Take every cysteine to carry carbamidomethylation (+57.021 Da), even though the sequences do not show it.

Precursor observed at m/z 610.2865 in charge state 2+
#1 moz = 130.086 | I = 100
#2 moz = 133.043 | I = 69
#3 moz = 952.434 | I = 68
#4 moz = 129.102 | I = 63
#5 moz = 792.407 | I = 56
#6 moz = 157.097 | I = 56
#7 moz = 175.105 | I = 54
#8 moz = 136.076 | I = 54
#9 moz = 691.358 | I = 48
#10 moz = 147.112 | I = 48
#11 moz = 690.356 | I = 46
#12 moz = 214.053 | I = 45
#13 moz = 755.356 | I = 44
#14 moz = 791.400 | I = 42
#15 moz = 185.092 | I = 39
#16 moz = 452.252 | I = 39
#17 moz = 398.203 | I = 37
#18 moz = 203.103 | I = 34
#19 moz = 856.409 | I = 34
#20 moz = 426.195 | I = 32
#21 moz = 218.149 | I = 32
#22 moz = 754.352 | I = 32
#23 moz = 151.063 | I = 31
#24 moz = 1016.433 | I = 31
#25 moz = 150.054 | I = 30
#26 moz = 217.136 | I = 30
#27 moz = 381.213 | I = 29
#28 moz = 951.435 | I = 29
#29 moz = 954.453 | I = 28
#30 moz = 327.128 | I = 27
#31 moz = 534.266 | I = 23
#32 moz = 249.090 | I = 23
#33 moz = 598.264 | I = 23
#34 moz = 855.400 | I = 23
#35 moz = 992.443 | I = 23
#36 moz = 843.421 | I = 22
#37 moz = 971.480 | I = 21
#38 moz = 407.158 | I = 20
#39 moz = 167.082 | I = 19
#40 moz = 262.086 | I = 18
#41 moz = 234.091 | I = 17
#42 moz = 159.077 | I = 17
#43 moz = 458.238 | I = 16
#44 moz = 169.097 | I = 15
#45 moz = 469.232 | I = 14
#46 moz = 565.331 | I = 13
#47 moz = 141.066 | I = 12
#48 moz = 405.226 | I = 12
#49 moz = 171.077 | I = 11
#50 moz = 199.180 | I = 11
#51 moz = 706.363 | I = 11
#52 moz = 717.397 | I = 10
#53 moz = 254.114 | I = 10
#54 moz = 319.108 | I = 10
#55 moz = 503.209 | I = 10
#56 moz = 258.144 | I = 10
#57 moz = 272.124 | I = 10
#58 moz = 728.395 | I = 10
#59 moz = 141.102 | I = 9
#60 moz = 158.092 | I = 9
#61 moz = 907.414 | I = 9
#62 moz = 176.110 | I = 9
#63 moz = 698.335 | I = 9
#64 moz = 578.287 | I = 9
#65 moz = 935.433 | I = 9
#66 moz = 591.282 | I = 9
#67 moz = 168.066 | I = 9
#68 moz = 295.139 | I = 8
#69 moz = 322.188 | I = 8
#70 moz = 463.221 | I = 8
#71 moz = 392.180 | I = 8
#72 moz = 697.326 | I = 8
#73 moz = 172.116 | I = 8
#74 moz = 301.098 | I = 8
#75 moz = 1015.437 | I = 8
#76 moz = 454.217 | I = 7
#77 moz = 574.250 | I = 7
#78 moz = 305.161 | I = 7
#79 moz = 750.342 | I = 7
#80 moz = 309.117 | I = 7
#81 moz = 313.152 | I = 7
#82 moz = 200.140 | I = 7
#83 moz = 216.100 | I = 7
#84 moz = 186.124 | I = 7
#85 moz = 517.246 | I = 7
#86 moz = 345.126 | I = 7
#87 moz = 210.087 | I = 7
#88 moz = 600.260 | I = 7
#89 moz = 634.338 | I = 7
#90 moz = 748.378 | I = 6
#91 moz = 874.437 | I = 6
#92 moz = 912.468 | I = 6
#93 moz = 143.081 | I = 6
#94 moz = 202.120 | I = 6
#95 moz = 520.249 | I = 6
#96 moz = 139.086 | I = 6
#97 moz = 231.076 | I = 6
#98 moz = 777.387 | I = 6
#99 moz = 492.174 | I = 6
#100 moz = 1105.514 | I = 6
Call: TM(+15.99)QDYIAYAK, confident
Modifications: oxidation on M2
Chemical formula: C54H82N12O18S
Calculated monoisotopic mass: 1218.5591 Da
Precursor mass error: -0.5 ppm
Explained intensity: 28%
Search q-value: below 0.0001
From protein: Extra-cytoplasmic Solute Receptor (bug, Q1LMA5)
Protein positions: 143-152
Measured neutral mass: 1218.558 Da
Order not fixed by the main ion series: T1-M2
Fragment ions:
* 129.102 = y_1-H2O
* 130.086 = y_1-NH3
* 136.076 = immonium Y
* 147.112 = y_1
* 185.092 = b_2-CH4SO
* 200.140 = y_2-H2O
* 218.149 = y_2
* 231.076 = b_2-H2O
* 249.090 = b_2
* 313.152 = b_3-CH4SO
* 381.213 = y_3
* 392.180 = DYI internal
* 452.252 = y_4
* 463.221 = DYIA internal
* 492.174 = b_4
* 565.331 = y_5
* 578.287 = prec-CH4SO++
* 728.395 = y_6
* 843.421 = y_7
* 954.453 = y_8-NH3
* 971.480 = y_8
Further peaks fit a co-eluting peptide: TTCTGVEM(+15.99)FR, charge 2, m/z 609.27; its peaks: b_2 203.103, y_2 322.188, y_4 598.264, y_6 754.352, y_7 855.400, y_8 1015.437

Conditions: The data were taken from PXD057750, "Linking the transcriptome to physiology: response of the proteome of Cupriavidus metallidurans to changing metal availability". The sample is from Cupriavidus metallidurans CH34. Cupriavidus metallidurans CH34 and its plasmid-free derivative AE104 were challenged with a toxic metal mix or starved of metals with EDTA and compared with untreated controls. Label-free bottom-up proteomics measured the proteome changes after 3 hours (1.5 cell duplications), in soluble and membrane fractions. Conditions of this sample: medium: Tris-buffered mineral salt medium with sodium gluconate. The digest was prepared with trypsin. Instrument: Orbitrap Exploris 480 (fragmentation by HCD).